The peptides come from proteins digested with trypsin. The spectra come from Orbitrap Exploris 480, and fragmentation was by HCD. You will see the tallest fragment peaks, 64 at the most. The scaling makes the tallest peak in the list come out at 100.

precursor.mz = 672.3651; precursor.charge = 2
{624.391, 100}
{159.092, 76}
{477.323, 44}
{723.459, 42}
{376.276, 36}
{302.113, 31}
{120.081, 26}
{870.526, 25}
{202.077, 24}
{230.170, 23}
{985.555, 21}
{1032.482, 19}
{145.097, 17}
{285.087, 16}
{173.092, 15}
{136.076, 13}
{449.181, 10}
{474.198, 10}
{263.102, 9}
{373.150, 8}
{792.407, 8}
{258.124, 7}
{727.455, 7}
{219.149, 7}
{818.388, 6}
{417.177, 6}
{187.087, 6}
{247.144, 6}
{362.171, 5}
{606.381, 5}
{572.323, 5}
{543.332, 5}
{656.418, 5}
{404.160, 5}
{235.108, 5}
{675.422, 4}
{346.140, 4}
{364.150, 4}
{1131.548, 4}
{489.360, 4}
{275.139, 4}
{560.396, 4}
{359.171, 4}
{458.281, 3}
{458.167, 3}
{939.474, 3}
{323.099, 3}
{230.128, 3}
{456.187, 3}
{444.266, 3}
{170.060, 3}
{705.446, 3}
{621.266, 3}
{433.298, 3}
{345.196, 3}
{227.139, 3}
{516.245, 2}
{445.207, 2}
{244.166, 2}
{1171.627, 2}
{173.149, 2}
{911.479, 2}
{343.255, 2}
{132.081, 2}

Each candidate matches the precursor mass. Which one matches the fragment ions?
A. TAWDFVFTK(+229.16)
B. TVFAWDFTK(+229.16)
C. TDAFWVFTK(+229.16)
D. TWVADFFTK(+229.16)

A (TAWDFVFTK(+229.16)). The number of matched b and y ions is 11 for A, 3 for B, 5 for C and 3 for D.

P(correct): 99%
Fragment ions:
120.081	imm(F)
145.097	a2
159.092	imm(W)
173.092	b2
219.149	int FV-CO
230.128	int AW-CO
230.170	whole tag
235.108	int DF-CO
247.144	int FV
258.124	int AW
263.102	int DF
302.113	int WD
359.171	b3
362.171	int DFV
373.150	int AWD
376.276	y1
449.181	int WDF
456.187	b4-H2O
474.198	b4
477.323	y2
606.381	y3-H2O
621.266	b5
624.391	y3
705.446	y4-H2O
723.459	y4
870.526	y5
985.555	y6
1171.627	y7